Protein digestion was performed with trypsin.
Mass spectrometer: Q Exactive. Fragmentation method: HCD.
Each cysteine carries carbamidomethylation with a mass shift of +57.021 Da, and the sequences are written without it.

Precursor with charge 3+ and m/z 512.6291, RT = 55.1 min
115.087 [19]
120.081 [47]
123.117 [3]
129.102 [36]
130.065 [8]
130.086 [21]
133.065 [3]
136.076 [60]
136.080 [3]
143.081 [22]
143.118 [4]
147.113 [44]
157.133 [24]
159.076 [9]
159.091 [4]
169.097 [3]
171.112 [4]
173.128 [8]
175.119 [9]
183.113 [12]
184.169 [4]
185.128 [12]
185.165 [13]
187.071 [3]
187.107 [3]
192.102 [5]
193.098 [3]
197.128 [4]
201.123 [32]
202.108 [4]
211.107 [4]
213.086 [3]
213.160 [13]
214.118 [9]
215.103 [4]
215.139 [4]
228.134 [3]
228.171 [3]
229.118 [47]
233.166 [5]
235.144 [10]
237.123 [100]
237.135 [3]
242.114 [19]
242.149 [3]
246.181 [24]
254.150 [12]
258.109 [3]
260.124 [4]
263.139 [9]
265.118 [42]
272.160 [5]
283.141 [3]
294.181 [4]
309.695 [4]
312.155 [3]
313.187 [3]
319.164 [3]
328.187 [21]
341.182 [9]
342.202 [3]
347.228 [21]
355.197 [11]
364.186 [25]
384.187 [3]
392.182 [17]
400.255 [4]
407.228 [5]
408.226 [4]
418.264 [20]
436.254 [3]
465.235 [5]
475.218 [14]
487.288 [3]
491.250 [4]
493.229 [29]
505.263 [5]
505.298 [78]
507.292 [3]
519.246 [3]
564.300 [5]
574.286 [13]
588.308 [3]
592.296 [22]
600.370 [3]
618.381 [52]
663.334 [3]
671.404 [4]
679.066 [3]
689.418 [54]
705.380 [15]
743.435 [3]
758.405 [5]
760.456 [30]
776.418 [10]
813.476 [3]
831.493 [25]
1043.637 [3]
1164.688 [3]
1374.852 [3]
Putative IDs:
  TYVEVLAAALSATVK 0.99
Mods: none; Chemical formula: C70H118N16O22; Precursor error: +3.1 ppm; Intensity explained: 82%; Cleavages seen: 13 of 14; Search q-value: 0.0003; Source protein: Beta-galactosidase (CHR60_00215, A0A2A7B9Y0); Observed mass: 1534.865 Da; Order taken from the database: T1-Y2
Ion assignments:
115.09 internal-AA-CO
129.10 y1-H2O
130.09 y1-NH3
136.08 imm. Y
143.08 internal-AA
147.11 y1
157.13 internal-LA-CO
159.08 internal-SA
185.13 internal-LA
185.17 internal-VL-CO
201.12 y4-NH3²⁺
211.11 internal-VE-H2O
213.16 internal-VL
214.12 internal-AAA
228.17 y2-H2O
229.12 internal-VE
235.14 internal-YV-CO
237.12 a2
242.11 internal-SAT-H2O
246.18 y2
254.15 internal-ALS-H2O
260.12 internal-SAT
263.14 internal-YV
265.12 b2
272.16 internal-ALS
309.70 y6²⁺
328.19 internal-VEV
342.20 internal-EVL
347.23 y3
364.19 b3
392.18 internal-YVE
400.26 y4-H2O
418.26 y4
465.24 a4
475.22 b4-H2O
487.29 y5-H2O
491.25 internal-YVEV
493.23 b4
505.30 y5
564.30 a5
574.29 b5-H2O
592.30 b5
600.37 y6-H2O
618.38 y6
671.40 y7-H2O
689.42 y7
705.38 b6
743.44 y8-NH3
758.41 b7-H2O
760.46 y8
776.42 b7
813.48 y9-H2O
831.49 y9
1043.64 y11